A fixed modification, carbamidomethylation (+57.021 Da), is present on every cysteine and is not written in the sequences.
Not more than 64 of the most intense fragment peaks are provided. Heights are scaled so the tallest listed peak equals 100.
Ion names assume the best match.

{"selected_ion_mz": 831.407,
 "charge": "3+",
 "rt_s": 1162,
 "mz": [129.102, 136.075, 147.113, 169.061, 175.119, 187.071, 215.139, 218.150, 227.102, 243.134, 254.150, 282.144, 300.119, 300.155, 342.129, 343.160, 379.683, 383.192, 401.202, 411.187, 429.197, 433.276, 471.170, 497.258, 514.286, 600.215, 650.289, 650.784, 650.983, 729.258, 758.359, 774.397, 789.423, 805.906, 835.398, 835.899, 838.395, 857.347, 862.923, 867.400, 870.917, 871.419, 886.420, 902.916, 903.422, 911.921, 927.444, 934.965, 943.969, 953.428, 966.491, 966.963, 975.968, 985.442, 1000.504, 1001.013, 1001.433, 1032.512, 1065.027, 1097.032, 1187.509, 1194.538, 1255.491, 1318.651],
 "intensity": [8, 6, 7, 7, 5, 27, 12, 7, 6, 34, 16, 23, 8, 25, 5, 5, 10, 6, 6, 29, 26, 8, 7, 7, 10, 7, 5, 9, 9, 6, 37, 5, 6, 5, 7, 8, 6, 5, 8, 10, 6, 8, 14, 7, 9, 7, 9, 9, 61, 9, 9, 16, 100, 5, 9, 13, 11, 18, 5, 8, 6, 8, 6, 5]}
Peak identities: [(147.11, "y_1"), (218.15, "y_2"), (433.28, "y_4"), (838.40, "y_7"), (966.49, "y_8"), (862.92, "y_14++"), (927.44, "y_15++"), (975.97, "y_16++"), (1032.51, "y_17++"), (1097.03, "y_18++"), (187.07, "b_2"), (300.16, "b_3"), (429.20, "b_4"), (129.10, "y_1-H2O"), (774.40, "y_7-CH4SO"), (943.97, "y_16-CH4SO++"), (966.96, "y_16-H2O++"), (1065.03, "y_18-CH4SO++"), (169.06, "b_2-H2O"), (282.14, "b_3-H2O"), (411.19, "b_4-H2O"), (401.20, "a_4"), (215.14, "int(LE-CO)"), (227.10, "int(PE)"), (243.13, "int(LE)"), (342.13, "int(PED)"), (471.17, "int(PEDE)"), (600.22, "int(PEDEE)"), (729.26, "int(PEDEEE)")]
Peptide call: EGLELPEDEEEKKKM[+15.9949]EESKAK (0.99)
Modified residues: oxidation on M15; Formula: C104H174N26O42S; Theoretical neutral mass: 2491.2000 Da; Bond coverage: 11 of 20; Source protein: Heat shock protein HSP 90-beta (HSP90AB1, P08238); Location: 539-559; Measured neutral mass: 2491.199 Da; Residues whose order the peaks leave open: E1-G2, D8-K13, M15-E17, S18-K19

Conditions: Species: Homo sapiens. Experimental condition: clinical group: histologically normal; time: fetal; material: testis; extract: basic reversed-phase peptide fractionation; method: basic reversed-phase fractionation, LTQ Orbitrap Elite; fraction: 02. For digestion, trypsin was used. Spectra were acquired by HCD fragmentation.